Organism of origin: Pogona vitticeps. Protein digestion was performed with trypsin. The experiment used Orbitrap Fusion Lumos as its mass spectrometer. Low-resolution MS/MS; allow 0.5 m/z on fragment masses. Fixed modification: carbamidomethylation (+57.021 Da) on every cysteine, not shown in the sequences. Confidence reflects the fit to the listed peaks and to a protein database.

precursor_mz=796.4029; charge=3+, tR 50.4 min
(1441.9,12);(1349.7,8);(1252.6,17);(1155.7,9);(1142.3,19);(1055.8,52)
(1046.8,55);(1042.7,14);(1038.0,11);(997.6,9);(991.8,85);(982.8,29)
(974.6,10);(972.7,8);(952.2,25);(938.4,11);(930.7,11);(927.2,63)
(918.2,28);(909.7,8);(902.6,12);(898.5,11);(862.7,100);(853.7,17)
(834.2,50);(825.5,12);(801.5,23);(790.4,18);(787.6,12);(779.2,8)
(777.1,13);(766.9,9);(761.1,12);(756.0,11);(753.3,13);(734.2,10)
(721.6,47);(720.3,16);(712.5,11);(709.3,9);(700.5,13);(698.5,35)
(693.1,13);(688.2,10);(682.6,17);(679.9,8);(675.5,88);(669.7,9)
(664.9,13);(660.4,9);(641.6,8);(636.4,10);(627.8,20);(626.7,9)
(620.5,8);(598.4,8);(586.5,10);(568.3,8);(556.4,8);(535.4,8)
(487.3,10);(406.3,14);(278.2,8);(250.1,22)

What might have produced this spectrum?
1. NYQEEGPQGNDILKTNVAQIR - 99%

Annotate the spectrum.
487.3  y4
586.5  y5
700.5  y6
801.5  y7
1042.7  y9
1155.7  y10
693.1  y12(2+)
1441.9  y13
721.6  y13(2+)
834.2  y15(2+)
556.4  y15(3+)
862.7  y16(2+)
927.2  y17(2+)
991.8  y18(2+)
1055.8  y19(2+)
278.2  b2
406.3  b3
535.4  b4
853.7  y16-H2O(2+)
982.8  y18-H2O(2+)
1046.8  y19-H2O(2+)
250.1  a2

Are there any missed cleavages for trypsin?
Missed cleavages: 1; C-terminal to K14.